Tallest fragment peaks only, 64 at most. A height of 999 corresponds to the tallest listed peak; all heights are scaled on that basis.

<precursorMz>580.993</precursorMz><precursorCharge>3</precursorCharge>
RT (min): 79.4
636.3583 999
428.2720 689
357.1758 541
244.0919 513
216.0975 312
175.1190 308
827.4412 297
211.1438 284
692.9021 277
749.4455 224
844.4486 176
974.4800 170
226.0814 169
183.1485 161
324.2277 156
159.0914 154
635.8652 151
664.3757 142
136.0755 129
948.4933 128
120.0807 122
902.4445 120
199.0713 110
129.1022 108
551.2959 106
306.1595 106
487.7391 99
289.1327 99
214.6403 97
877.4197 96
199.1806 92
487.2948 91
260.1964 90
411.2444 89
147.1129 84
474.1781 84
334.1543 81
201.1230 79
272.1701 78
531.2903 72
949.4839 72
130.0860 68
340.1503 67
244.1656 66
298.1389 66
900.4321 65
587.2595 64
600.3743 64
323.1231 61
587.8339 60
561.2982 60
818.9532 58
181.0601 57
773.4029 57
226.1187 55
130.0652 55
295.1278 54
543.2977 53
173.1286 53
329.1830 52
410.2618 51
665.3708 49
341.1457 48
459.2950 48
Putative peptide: NELIPLIYLEN[Deamidated]PRR (99%)
Chemical formula: C79H129N21O23
Calculated mass: 1739.9570 Da
Matched intensity: 60%
Bonds covered: 9 of 13
Neutral mass: 1739.957 Da
Order not shown by the fragments: N1-E2, Y8-E10, P12-R13
Marked peaks: 175.1190: y1; 428.2720: y3; 214.6403: y3(2+); 543.2977: y4; 948.4933: y7; 531.2903: y8(2+); 587.8339: y9(2+); 636.3583: y10(2+); 692.9021: y11(2+); 749.4455: y12(2+); 244.0919: b2; 357.1758: b3; 410.2618: y3-H2O; 411.2444: y3-NH3; 226.0814: b2-H2O; 340.1503: b3-NH3; 216.0975: a2; 329.1830: a3; 183.1485: IP-CO internal; 211.1438: IP internal; 324.2277: LIP internal; 487.2948: PLIY internal; 600.3743: PLIYL internal; 136.0755: Imm-Y

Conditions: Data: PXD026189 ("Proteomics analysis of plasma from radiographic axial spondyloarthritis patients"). Species sampled: Homo sapiens. Conditions of this sample: material: depleted plasma; treatment: adalimumab; clinical group: axial spondyloarthritis, responder. Proteolysis: trypsin. Mass spectrometer: Q Exactive HF.